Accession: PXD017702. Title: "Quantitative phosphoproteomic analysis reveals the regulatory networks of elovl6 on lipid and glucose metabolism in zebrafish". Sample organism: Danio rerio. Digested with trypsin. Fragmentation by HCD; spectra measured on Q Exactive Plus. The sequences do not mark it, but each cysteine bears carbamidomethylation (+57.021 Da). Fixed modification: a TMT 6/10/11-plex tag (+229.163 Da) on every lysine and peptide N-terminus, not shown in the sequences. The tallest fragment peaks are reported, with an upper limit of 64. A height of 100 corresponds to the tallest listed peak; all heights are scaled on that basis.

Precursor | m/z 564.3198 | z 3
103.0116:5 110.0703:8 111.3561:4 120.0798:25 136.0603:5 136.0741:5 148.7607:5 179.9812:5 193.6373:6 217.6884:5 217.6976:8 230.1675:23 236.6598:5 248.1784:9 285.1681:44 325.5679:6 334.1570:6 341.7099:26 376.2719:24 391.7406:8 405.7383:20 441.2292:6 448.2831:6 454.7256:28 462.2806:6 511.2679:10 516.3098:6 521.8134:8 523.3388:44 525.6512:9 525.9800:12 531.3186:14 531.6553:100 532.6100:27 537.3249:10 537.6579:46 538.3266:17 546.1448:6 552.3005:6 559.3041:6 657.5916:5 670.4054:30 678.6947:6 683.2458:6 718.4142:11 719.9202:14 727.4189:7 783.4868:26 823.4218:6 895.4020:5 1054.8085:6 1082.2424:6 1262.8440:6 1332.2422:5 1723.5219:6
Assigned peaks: 376.2719 = y1 +K | 523.3388 = y2 +F | 670.4054 = y3 +F | 783.4868 = y4 +L | 193.6373 = b1++ +R | 334.1570 = b3++ +NS[+79.9663] | 454.7256 = b5++ +LQ | 511.2679 = b6++ +L | 285.1681 = b3-H3PO4++ | 341.7099 = b4-H3PO4++ | 405.7383 = b5-H3PO4++ | 462.2806 = b6-H3PO4++ | 531.6553 = precursor-H3PO4+++ | 120.0798 = imm. F | 230.1675 = cleaved tag
Likeliest peptide: RNS[+79.9663]LQLFFK
Match probability: 99%
Next best: n/a
Elemental formula: C70[13C]8H126N17[15N]2O20P; Calculated monoisotopic mass: 1689.9373 Da; Backbone bonds with an ion: 6 of 8; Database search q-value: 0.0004; Order not fixed by the main ion series: N2-S3, L4-Q5